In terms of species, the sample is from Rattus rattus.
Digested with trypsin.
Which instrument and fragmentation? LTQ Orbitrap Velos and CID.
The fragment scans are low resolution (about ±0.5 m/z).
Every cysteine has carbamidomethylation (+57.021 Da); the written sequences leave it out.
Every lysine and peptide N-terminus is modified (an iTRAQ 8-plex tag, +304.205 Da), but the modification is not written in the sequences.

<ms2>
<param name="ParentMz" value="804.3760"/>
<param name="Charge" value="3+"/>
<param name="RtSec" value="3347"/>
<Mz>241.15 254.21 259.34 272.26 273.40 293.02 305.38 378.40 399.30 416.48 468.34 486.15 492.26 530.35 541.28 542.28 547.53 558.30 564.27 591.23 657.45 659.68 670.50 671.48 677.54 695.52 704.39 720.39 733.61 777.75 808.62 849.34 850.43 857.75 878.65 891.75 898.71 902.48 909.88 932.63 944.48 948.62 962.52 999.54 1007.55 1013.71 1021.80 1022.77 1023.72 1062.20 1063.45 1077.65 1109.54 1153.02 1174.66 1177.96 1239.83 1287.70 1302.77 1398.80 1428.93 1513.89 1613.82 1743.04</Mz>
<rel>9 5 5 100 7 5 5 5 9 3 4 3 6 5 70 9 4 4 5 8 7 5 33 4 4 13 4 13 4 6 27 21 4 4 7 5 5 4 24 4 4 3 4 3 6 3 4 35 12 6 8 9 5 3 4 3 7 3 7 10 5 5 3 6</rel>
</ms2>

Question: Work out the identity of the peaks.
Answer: 272.26 is y2 | 541.28 is y5 | 542.28 is y5 M+1 | 670.50 is y6 | 671.48 is y6 M+1 | 677.54 is b4-H2O | 695.52 is b4 or y12^2 | 808.62 is b5 | 898.71 is y8 | 1013.71 is y9 | 1022.77 is b7 | 1023.72 is b7 M+1 | 1302.77 is y11 | 1398.80 is b10 | 1513.89 is b11

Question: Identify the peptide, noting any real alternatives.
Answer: SSSEITLSECDVEEPGDPR
Posterior probability: 0.99

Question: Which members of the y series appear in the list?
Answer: y2, y5, y6, y8, y9 and y11.

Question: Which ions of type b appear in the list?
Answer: b5, b7, b10 and b11.